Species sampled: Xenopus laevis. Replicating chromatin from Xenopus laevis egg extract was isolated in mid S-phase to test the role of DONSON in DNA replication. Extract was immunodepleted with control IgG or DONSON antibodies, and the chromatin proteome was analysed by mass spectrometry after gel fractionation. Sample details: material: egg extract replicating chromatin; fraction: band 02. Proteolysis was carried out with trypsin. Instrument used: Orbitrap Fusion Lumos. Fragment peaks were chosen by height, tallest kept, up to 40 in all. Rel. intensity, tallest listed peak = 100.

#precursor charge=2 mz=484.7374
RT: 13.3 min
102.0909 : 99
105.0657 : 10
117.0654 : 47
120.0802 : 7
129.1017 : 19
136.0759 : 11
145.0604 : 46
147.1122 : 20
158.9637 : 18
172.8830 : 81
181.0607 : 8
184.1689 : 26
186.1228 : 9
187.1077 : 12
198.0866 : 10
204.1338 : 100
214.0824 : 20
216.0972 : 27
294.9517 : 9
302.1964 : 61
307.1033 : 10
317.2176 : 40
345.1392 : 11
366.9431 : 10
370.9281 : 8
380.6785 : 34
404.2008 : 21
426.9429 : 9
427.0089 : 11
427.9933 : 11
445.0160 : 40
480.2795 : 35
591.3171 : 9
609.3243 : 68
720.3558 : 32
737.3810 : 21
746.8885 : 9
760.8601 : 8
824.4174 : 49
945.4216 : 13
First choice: GSSQEYLGK, probability 99%
Molecular formula: C41H65N11O16 | Monoisotopic mass: 967.4611 Da | Explained intensity: 56% | Bond coverage: 7 of 8 | Measured neutral mass: 967.460 Da | Order not fixed by the main ion series: G1-S2
Fragment annotation:
204.1338 → y(2)
609.3243 → y(5)
824.4174 → y(7)
117.0654 → a(2)
145.0604 → b(2)
317.2176 → y(3)
480.2795 → y(4)
720.3558 → y(6)-17
216.0972 → internal SQ
737.3810 → y(6)
404.2008 → y(7)-17(2+)
147.1122 → y(1)
214.0824 → b(3)-18
129.1017 → y(1)-18
187.1077 → y(2)-17
136.0759 → imm Y
345.1392 → internal SQE
198.0866 → internal SQ-18
591.3171 → y(5)-18
186.1228 → y(2)-18